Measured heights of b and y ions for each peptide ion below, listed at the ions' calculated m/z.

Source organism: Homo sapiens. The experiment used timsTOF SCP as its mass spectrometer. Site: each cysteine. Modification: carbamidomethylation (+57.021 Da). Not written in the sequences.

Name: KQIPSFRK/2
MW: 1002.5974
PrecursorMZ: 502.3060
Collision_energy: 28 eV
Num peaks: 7
257.161 76 b2
370.245 89 b3
537.314 62 y4
634.367 100 y5
701.398 80 b6
747.451 44 y6
875.510 50 y7

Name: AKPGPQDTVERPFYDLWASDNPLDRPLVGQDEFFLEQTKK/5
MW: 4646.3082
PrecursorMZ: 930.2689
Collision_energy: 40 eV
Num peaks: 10
376.255 11 y3
504.314 84 y4
633.357 90 y5
694.352 64 b7
706.856 100 y11(2+)
746.441 70 y6
893.509 77 y7
907.957 68 b16(2+)
1036.515 52 b18(2+)
1040.578 57 y8

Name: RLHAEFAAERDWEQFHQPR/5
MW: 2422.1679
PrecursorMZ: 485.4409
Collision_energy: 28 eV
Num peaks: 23
269.148 88 y4(2+)
270.192 67 b2
272.172 67 y2
304.169 72 b5(2+)
400.230 67 y3
406.712 59 y6(2+)
407.251 75 b3
471.233 85 y7(2+)
478.288 25 b4
537.289 96 y4
591.312 46 b10(2+)
607.331 36 b5
648.826 79 b11(2+)
684.358 31 y5
699.837 48 y10(2+)
741.865 79 b12(2+)
754.399 19 b6
799.877 48 y12(2+)
806.387 26 b13(2+)
812.416 14 y6
835.395 100 y13(2+)
870.416 36 b14(2+)
1076.509 41 b17(2+)

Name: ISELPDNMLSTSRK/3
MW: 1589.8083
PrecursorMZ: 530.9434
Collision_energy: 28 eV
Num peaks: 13
303.214 59 y2
330.166 100 b3
491.294 49 y4
526.264 75 y9(2+)
574.790 78 y10(2+)
578.326 97 y5
631.332 64 y11(2+)
655.330 52 b6
691.410 54 y6
695.853 87 y12(2+)
739.369 91 y13(2+)
936.493 49 y8
1148.573 35 y10

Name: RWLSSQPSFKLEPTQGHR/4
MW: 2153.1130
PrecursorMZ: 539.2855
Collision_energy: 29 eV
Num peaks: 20
249.133 63 y4(2+)
343.188 35 b2
348.183 71 y6(2+)
369.199 55 y3
456.272 89 b3
497.258 76 y4
533.294 39 y9(2+)
543.304 75 b4
598.306 100 y5
606.828 54 y10(2+)
630.336 16 b5
650.344 49 y11(2+)
695.358 36 y6
698.870 35 y12(2+)
730.388 67 b12(2+)
758.394 37 b6
824.401 32 y7
829.438 57 b14(2+)
937.485 49 y8
1089.548 28 b9

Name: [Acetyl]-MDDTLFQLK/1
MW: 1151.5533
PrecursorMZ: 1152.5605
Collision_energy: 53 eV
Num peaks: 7
505.160 83 b4
535.324 59 y4
618.244 56 b5
648.408 44 y5
749.456 61 y6
765.312 100 b6
1006.455 85 b8

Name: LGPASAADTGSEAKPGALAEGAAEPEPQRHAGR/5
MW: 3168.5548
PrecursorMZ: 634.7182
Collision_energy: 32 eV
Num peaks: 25
339.203 21 b4
411.228 34 y7(2+)
426.235 29 b5
440.236 9 y4
475.749 25 y8(2+)
497.272 7 b6
524.276 100 y9(2+)
568.309 26 b7
588.797 34 y10(2+)
624.316 36 y11(2+)
659.834 21 y12(2+)
683.336 18 b8
688.345 21 y13(2+)
741.365 30 b17(2+)
752.866 14 y14(2+)
784.384 14 b9
788.385 16 y15(2+)
797.907 11 b18(2+)
821.449 14 y7
844.927 21 y16(2+)
926.458 21 b21(2+)
957.482 20 y19(2+)
1047.544 22 y9
1057.480 13 b12
1128.517 14 b13

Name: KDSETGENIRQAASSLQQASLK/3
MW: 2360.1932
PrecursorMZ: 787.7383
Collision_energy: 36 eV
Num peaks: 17
331.161 78 b3
347.229 28 y3
460.204 39 b4
546.325 100 y5
565.775 61 b10(2+)
674.383 35 y6
700.842 58 b13(2+)
787.467 29 y7
787.874 82 b15(2+)
807.950 53 y15(2+)
844.416 48 b16(2+)
900.982 6 y17(2+)
908.445 60 b17(2+)
1016.027 40 y19(2+)
1051.509 38 b20(2+)
1059.543 67 y20(2+)
1117.056 38 y21(2+)